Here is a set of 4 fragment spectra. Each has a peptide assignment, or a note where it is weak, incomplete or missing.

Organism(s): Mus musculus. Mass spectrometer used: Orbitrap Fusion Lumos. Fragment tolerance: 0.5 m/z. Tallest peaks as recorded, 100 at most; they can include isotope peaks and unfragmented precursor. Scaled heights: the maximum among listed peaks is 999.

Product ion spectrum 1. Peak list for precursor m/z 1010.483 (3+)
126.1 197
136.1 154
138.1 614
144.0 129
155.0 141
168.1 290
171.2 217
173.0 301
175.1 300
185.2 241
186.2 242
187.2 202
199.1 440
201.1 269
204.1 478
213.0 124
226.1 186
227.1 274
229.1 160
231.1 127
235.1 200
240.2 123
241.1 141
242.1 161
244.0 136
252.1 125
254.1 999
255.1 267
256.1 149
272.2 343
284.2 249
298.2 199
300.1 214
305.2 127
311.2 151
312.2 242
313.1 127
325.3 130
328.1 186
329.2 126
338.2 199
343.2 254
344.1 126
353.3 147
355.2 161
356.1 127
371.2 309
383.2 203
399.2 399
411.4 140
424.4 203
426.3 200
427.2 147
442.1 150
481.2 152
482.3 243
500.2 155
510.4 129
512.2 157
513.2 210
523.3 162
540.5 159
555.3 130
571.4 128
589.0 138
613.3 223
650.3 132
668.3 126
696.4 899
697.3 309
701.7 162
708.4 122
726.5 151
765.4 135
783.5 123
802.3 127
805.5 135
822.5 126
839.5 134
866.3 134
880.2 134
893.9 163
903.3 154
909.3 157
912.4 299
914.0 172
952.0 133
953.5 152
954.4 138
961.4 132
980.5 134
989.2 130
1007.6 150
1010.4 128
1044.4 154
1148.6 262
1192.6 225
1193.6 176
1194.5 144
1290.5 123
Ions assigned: none made
First choice: no reliable match

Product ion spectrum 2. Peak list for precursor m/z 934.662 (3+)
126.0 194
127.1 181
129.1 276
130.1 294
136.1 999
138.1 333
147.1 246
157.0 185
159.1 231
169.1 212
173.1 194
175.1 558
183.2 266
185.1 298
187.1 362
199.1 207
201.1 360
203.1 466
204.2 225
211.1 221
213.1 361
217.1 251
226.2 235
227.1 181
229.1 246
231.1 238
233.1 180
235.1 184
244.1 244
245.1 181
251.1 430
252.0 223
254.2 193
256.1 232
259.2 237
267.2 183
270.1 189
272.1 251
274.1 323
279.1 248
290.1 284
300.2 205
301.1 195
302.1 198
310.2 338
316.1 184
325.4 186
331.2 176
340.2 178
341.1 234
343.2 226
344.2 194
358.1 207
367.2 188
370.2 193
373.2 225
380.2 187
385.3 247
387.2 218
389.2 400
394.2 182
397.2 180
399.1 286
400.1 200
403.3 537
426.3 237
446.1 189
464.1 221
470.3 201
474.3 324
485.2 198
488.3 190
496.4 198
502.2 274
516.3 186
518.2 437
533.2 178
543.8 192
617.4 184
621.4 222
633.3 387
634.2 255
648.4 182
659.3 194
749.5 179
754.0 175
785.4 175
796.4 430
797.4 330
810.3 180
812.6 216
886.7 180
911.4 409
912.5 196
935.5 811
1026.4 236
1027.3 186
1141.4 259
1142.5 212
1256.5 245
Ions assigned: 175.1 is y(1)+ | 290.1 is y(2)+ | 403.3 is y(3)+ | 518.2 is y(4)+ | 633.3 is y(5)+ | 796.4 is y(6)+ | 911.4 is y(7)+ | 1026.4 is y(8)+ | 1141.4 is y(9)+ | 1256.5 is y(10)+ | 203.1 is b(2)+ | 274.1 is b(3)+ | 389.2 is b(4)+ | 502.2 is b(5)+ | 272.1 is y(2)-H2O+ | 185.1 is b(2)-H2O+ | 256.1 is b(3)-H2O+ | 474.3 is a(5)+ | 136.1 is Imm-Y | 912.5 is y(7)+ isotope | 1027.3 is y(8)+ isotope | 1142.5 is y(9)+ isotope
First choice: SDADLVGGGEDGDDY[Phospho]DDDDYDDIDR (near certain, 99%)
Explained intensity: 31% | Bonds covered: 14 of 24 | Protein: Receptor-type tyrosine-protein phosphatase zeta (Ptprz1, B9EKR1)

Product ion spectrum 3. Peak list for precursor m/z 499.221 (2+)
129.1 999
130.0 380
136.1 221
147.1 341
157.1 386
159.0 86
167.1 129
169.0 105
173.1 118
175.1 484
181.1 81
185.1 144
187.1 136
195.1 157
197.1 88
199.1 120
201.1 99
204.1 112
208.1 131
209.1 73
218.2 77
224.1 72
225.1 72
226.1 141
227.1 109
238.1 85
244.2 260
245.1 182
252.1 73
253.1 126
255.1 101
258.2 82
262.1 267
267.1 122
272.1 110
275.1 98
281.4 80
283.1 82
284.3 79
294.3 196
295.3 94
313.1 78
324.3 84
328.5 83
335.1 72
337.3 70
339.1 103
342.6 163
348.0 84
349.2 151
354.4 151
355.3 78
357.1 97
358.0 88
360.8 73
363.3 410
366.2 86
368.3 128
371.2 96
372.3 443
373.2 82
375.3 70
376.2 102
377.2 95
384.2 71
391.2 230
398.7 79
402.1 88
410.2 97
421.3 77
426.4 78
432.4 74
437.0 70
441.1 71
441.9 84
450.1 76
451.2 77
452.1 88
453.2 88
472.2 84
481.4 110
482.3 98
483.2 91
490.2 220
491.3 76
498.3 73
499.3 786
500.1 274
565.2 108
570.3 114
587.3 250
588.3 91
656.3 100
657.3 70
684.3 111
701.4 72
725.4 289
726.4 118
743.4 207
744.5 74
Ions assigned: 175.1 is y(1)+ | 262.1 is y(2)+ | 391.2 is y(3)+ | 587.3 is y(5)+ | 421.3 is y(7)++ | 157.1 is b(2)+ | 244.2 is b(3)+ | 570.3 is y(5)-NH3+ | 656.3 is y(6)-H3PO4+ | 743.4 is y(7)-H3PO4+ | 372.3 is y(7)-H3PO4++ | 226.1 is b(3)-H2O+ | 313.1 is b(4)-H3PO4+ | 410.2 is b(5)-H3PO4+ | 725.4 is b(8)-H3PO4+ | 129.1 is a(2)+ | 588.3 is y(5)+ isotope | 726.4 is b(8)-H3PO4+ isotope | 744.5 is y(7)-H3PO4+ isotope
First choice: GVSS[Phospho]PVESR (very likely, 95%); alternatively GVS[Phospho]SPVESR (long shot, 5%)
Too few site-determining ions to place the modification firmly.
Explained intensity: 32% | Bonds covered: 6 of 8 | Protein: Protein bicaudal D homolog 1 (Bicd1, Q8BR07)

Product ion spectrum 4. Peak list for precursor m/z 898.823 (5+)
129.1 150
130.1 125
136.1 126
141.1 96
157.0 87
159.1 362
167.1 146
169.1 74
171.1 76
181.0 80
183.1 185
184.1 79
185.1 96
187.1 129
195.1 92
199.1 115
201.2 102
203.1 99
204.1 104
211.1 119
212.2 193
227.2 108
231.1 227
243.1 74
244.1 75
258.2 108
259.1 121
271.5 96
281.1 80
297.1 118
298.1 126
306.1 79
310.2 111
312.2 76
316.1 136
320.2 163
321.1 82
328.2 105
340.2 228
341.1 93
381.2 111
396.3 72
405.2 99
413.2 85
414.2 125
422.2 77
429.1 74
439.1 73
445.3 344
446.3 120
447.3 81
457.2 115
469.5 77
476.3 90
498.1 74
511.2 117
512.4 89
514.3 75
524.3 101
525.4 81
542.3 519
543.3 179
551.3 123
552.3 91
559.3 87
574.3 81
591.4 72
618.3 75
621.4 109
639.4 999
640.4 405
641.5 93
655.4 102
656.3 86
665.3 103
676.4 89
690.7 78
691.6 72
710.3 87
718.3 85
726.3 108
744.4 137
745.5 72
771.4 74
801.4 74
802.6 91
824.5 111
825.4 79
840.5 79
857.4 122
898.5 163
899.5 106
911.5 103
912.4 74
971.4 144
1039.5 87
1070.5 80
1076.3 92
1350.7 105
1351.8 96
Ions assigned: none made
First choice: not identified